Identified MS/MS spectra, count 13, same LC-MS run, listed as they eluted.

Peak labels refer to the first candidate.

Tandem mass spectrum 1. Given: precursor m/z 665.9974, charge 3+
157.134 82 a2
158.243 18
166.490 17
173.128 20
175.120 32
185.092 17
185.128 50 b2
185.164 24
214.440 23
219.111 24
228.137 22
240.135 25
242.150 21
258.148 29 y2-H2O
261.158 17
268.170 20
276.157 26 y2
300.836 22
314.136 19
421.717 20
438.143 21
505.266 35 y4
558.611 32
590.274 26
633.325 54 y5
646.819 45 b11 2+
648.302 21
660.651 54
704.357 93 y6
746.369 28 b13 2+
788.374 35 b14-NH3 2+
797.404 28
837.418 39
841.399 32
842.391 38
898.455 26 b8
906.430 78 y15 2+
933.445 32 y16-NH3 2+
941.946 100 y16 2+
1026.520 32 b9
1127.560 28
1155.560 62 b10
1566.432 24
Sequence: LADELRAEQEHAQTQEK
Match probability: 0.99
Close rivals: n/a

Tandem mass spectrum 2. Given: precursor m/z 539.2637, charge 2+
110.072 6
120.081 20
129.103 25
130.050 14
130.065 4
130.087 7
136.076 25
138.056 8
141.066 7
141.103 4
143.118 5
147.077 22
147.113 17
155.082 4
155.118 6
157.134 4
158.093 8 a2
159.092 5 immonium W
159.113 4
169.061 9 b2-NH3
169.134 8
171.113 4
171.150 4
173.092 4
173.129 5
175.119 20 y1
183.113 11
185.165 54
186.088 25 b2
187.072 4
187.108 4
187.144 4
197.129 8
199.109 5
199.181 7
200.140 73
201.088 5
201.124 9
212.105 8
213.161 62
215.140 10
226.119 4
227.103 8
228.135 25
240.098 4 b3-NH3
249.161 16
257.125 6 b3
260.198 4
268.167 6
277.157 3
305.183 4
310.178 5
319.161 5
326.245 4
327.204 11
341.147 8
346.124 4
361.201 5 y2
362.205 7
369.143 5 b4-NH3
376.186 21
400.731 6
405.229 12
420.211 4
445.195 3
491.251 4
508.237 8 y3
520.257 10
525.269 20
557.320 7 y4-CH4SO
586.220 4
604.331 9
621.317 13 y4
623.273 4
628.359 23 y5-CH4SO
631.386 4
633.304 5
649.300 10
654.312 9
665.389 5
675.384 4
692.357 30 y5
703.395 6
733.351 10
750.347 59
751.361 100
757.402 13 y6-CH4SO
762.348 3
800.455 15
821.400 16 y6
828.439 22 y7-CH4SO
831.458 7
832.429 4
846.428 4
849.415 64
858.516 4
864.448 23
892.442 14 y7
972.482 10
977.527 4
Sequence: ANAEALM[+15.9949]WR
Match probability: 0.90
Close rivals: n/a

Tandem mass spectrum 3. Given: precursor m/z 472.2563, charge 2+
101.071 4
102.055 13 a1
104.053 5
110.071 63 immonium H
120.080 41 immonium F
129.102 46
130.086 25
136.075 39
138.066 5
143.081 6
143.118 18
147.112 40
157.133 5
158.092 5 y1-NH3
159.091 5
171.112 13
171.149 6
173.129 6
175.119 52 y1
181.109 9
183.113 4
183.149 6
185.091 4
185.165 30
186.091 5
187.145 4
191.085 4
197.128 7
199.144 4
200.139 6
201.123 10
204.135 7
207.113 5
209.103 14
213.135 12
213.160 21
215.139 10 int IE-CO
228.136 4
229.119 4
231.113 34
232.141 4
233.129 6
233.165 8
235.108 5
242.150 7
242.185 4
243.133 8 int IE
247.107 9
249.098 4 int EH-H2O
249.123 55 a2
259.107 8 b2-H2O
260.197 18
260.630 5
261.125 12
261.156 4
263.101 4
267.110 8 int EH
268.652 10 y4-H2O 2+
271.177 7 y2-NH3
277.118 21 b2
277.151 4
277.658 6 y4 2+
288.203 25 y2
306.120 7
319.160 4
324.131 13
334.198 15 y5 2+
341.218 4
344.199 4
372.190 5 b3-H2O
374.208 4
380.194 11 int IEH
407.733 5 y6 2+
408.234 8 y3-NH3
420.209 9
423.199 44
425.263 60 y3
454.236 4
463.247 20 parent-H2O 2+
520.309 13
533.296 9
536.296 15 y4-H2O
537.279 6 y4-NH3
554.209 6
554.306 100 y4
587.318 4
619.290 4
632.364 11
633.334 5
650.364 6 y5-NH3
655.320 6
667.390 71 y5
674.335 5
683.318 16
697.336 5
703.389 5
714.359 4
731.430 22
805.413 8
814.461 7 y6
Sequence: EFIEHIR
Match probability: 0.99
Close rivals: n/a

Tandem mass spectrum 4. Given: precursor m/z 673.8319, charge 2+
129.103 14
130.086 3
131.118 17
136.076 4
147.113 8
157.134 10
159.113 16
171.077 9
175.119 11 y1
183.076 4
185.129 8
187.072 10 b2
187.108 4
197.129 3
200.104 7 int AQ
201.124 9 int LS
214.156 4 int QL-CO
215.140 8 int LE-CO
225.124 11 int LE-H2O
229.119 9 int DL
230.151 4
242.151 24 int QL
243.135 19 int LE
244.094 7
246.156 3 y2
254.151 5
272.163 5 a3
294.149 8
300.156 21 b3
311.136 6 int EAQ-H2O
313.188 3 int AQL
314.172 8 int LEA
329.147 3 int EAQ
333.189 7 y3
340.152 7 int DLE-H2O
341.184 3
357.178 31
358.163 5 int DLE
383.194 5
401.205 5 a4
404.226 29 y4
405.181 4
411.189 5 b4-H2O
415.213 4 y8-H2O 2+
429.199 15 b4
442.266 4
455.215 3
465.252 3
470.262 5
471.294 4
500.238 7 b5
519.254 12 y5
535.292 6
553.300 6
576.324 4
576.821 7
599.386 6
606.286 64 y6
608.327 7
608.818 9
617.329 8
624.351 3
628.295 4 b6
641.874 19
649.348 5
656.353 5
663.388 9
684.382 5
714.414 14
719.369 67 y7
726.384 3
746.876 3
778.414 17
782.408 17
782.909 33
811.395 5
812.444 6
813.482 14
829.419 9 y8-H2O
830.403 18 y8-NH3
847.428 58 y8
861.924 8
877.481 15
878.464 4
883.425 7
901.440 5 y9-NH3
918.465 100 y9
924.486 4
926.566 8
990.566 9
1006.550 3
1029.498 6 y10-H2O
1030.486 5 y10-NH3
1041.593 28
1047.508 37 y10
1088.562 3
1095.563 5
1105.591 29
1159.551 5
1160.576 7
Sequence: ADLEAQLSDASAR
Match probability: 0.99
Close rivals: n/a

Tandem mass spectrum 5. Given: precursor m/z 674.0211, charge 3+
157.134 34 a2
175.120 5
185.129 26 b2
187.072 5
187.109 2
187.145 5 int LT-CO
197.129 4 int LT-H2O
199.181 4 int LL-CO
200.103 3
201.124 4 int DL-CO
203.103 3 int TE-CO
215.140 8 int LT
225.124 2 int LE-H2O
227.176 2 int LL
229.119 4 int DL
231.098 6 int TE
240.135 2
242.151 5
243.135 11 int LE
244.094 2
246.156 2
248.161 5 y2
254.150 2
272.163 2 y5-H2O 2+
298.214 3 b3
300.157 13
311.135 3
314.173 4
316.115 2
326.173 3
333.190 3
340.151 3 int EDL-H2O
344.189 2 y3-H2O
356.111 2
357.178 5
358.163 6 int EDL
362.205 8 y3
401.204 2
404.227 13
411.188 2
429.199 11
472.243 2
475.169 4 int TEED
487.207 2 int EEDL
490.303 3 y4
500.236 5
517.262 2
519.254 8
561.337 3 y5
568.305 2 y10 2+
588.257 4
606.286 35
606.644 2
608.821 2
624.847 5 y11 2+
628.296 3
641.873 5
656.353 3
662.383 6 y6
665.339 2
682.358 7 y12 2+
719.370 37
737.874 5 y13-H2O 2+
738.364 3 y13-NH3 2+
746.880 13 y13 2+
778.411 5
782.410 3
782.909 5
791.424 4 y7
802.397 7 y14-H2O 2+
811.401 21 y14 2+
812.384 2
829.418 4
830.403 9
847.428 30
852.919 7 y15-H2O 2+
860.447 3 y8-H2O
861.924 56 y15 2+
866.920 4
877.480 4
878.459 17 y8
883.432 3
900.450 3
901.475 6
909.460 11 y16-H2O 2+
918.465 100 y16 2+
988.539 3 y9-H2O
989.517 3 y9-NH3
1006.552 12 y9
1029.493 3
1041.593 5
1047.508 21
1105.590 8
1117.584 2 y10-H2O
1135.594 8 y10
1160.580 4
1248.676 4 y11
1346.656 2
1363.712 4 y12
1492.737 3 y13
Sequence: ALLTEEDLEKSETAKNTK
Match probability: 0.99
Close rivals: n/a
Apparently also in the isolation window: ADLEAQLSDASAR, 2+, precursor 673.83. Ions: y1 (175.120), b2 (187.072), y2 (246.156), b3 (300.157), y3 (333.190), y4 (404.227), b4 (429.199), b5 (500.236), y5 (519.254), y6 (606.286), b6 (628.296), y7 (719.370), y8 (847.428), y10 (1047.508)

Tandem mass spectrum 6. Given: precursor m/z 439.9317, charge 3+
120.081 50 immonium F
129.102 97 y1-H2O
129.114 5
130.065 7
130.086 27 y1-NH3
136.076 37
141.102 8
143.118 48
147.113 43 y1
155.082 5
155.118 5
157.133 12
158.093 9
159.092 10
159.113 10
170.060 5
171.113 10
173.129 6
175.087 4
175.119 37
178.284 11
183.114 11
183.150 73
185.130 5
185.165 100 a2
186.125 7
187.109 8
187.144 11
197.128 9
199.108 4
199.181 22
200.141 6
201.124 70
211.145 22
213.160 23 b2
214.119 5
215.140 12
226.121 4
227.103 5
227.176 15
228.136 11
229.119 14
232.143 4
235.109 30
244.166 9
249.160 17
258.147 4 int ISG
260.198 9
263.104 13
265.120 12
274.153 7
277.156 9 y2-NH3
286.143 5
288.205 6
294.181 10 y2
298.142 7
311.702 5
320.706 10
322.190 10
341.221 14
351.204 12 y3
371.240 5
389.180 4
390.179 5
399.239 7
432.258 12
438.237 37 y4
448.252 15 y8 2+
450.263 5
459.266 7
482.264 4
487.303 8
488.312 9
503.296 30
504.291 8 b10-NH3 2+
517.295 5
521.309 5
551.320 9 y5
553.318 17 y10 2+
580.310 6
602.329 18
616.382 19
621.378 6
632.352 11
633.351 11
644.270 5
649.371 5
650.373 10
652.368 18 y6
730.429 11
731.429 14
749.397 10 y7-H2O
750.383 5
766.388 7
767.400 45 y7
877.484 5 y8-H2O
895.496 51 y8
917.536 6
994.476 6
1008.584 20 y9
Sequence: LVPLKDTISGFK
Match probability: 0.99
Close rivals: n/a

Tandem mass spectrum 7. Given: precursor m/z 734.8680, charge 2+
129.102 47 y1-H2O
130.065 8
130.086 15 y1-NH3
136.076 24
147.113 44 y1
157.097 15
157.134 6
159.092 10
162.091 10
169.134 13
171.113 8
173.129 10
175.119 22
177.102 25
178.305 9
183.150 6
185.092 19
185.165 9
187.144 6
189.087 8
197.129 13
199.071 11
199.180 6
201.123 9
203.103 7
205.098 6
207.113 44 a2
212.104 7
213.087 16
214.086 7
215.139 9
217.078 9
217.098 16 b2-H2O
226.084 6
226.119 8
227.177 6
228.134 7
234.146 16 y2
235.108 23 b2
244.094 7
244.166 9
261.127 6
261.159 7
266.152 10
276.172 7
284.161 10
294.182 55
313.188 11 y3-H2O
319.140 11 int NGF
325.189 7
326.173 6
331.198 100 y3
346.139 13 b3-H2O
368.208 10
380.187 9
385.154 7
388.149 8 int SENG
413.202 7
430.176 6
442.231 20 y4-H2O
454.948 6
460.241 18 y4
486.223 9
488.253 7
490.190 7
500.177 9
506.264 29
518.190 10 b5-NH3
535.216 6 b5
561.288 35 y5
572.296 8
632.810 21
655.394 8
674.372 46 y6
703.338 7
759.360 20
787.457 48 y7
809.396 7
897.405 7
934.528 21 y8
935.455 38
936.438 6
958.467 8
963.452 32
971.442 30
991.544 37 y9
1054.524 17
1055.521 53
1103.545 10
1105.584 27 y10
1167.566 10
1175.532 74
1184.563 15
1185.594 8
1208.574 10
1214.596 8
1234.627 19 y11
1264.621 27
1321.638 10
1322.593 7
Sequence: FSENGFLLTEPSK
Match probability: 0.99
Close rivals: n/a
Apparently also in the isolation window: GFPNRMPYPDFK, 2+, precursor 734.86. Ions: b2 (205.098), y2 (294.182), y4 (506.264), b5 (572.296), b6 (703.338), b8 (963.452), y9 (1167.566), b10 (1175.532), y10 (1264.621), b11 (1322.593)

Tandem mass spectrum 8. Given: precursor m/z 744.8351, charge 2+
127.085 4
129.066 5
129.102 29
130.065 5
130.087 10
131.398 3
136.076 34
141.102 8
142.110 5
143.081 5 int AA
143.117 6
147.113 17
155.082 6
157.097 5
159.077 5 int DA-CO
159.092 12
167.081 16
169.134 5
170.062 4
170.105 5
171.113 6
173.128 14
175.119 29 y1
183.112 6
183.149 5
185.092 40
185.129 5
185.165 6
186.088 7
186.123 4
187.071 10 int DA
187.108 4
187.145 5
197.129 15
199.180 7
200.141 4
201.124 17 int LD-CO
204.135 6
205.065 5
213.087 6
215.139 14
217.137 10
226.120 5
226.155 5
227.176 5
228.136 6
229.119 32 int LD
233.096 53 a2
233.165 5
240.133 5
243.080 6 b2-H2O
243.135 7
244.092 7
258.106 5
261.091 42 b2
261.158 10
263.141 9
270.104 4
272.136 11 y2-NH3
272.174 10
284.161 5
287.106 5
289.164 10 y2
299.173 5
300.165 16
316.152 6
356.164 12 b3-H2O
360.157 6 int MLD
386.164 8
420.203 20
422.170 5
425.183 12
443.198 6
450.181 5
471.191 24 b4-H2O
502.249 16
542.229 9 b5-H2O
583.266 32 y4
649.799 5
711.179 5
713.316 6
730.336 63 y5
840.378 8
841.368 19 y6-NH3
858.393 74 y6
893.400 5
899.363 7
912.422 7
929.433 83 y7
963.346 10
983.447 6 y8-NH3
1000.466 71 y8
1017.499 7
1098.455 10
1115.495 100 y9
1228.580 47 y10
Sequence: EMLDAAQFFM[+15.9949]NR
Match probability: 0.99
Close rivals: n/a

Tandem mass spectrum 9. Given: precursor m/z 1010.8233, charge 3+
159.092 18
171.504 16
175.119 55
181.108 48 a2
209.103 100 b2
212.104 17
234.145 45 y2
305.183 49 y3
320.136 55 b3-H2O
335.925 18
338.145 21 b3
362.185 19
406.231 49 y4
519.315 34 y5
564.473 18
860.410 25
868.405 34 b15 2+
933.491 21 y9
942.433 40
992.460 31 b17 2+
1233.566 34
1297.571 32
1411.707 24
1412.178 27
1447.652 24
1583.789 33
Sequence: HAETELNDAREQINNFTNQNTALTASK
Match probability: 0.90
Close rivals: n/a

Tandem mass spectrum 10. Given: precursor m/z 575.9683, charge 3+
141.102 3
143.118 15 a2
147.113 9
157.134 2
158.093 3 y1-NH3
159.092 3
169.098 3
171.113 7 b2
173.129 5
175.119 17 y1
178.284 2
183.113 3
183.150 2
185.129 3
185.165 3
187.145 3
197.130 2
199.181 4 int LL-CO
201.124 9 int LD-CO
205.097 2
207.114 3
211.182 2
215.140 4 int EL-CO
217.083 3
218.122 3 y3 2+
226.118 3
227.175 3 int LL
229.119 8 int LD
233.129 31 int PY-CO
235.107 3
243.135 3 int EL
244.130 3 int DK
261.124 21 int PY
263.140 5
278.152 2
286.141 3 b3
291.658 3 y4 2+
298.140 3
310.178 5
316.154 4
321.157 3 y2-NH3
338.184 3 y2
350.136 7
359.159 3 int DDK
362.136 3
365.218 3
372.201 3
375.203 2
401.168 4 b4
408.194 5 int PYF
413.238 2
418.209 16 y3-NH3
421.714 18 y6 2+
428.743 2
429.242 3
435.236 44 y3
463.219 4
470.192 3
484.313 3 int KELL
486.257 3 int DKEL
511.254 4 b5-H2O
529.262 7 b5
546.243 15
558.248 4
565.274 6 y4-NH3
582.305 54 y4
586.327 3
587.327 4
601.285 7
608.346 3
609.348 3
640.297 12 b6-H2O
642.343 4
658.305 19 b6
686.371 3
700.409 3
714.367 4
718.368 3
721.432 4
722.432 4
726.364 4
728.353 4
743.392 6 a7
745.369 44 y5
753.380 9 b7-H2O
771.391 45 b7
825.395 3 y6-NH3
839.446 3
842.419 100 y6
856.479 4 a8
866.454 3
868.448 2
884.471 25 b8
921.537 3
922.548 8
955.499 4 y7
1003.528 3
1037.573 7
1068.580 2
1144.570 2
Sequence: GLDDKELLPYFPYR
Match probability: 0.99
Close rivals: n/a

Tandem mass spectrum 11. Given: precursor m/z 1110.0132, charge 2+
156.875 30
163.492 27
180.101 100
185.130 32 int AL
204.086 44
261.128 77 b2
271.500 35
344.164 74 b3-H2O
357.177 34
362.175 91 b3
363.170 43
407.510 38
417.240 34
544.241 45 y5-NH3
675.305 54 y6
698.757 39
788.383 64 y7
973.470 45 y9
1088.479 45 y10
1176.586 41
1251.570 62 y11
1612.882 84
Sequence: LM[+15.9949]TMFQSLYDNALNQDGNK
Match probability: 0.90
Close rivals: n/a

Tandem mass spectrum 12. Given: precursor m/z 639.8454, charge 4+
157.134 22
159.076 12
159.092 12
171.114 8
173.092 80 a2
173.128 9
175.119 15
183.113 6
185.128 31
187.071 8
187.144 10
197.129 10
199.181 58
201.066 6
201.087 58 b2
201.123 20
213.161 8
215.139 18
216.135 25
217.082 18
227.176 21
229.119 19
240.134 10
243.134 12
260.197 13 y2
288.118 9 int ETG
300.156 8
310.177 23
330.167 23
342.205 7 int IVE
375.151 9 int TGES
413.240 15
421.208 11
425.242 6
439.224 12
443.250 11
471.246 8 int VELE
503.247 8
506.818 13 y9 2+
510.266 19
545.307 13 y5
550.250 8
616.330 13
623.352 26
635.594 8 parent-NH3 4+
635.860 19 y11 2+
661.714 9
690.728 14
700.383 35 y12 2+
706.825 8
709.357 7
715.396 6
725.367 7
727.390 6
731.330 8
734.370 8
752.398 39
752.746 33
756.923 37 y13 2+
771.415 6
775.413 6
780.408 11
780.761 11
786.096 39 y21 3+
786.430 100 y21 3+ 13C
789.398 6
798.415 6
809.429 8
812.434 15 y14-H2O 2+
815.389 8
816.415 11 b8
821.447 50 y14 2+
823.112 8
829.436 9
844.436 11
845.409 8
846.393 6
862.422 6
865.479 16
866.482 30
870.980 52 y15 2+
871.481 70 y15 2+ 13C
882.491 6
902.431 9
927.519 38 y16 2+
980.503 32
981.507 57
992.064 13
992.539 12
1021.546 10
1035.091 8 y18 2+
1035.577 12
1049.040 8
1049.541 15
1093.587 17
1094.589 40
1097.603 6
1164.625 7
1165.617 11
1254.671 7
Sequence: AETGESKIVELEEELRVVGNNLK
Match probability: 0.99
Close rivals: n/a
Apparently also in the isolation window: LALDIEIATYR, 2+, precursor 639.36. Ions: y1 (175.119), b2 (185.128), b4 (413.240), y4 (510.266), y5 (623.352), y6 (752.398), y7 (865.479), y8 (980.503), y9 (1093.587), y10 (1164.625)

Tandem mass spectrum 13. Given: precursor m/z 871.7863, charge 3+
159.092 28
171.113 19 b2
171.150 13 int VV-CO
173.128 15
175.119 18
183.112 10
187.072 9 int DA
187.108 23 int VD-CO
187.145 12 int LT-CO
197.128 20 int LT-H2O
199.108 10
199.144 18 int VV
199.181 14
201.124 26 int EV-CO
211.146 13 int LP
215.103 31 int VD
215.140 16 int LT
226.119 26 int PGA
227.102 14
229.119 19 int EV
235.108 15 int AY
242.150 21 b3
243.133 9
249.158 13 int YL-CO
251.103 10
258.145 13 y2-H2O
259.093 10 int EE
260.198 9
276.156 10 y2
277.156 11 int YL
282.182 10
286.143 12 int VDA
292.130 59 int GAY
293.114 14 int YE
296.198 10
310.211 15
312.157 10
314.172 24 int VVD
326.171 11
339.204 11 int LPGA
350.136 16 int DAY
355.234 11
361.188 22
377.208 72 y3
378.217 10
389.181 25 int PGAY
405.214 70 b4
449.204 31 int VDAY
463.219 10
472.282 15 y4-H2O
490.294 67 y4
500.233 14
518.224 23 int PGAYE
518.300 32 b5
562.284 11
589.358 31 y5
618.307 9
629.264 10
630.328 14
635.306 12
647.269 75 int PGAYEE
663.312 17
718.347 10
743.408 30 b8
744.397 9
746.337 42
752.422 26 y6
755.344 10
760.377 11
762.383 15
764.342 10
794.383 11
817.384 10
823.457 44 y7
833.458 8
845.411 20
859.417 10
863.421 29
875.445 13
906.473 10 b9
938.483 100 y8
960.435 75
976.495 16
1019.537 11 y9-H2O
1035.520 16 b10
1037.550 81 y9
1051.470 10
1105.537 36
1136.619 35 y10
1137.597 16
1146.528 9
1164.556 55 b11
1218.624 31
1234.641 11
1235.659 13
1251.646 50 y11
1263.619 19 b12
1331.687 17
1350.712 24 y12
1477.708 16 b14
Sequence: IGAYLPGAYEEVVDVVDAYVLTEK
Match probability: 0.99
Close rivals: n/a

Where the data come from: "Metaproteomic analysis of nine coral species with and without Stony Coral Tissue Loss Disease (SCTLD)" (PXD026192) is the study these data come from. Metaproteomic survey of the coral holobiont in nine reef-building coral species sampled as apparently healthy colonies or colonies with Stony Coral Tissue Loss Disease (SCTLD), to find molecular traits of disease progression shared across species. The runs here cover six species. Digestion protease: trypsin. The instrument was Orbitrap Fusion Lumos.